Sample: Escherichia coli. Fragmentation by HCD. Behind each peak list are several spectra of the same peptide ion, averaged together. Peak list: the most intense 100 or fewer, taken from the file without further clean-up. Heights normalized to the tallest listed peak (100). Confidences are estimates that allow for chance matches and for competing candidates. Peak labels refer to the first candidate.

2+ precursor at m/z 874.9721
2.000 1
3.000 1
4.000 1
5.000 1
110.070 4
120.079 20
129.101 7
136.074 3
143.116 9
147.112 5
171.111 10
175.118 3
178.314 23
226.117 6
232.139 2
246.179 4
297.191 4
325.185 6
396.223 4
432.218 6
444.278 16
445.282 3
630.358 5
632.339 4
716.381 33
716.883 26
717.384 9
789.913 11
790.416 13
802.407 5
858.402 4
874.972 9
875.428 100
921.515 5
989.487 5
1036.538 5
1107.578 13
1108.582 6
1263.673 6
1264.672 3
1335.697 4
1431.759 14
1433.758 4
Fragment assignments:
147.112: y1
246.179: y2
444.278: y4
630.358: y5
921.515: y7
1036.538: y8
1107.578: y9
1263.673: y11
632.339: y11^2
1431.759: y13
716.381: y13^2
789.913: y14^2
171.111: b2
129.101: y1-18
143.116: a2
874.972: precursor^2
226.117: internal PAG
325.185: internal PAGV
396.223: internal PAGVA
120.079: imm. F
136.074: imm. Y
445.282: y4 13C
716.883: y13^2 13C
717.384: y13^2 13C2
790.416: y14^2 13C
1108.582: y9 13C
1264.672: y11 13C
Putative IDs:
- AVFPAGVADKYWPTVK - secure, 99%
Theoretical neutral mass: 1747.9297 Da
Intensity explained: 61%
Backbone bonds with an ion: 10 of 15
Protein match: Glycine dehydrogenase (decarboxylating) (gcvP, P33195)
Position in protein: 920-935
Protein's organism: Escherichia coli
Order taken from the database: A1-V2, P4-A5, G6-V7, K10-Y11, P13-T14